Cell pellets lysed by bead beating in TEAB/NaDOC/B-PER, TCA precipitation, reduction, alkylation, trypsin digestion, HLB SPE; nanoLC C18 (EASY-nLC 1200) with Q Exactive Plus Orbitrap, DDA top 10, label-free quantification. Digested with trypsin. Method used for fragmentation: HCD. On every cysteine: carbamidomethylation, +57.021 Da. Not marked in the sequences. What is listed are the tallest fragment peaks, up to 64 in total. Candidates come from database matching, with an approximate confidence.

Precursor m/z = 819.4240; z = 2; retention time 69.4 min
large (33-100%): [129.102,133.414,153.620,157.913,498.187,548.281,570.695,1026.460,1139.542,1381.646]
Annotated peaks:
* 548.281 = y4
* 1026.460 = y8
* 1139.542 = y9
* 1381.646 = y11
Possible peptides:
1. KKEIIFDTDEFPR | 90%
Chemical formula: C75H116N18O23; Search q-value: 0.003; Measured neutral mass: 1636.833 Da; Residues the ladder does not order: E3-I4, F6-D9, E10-R13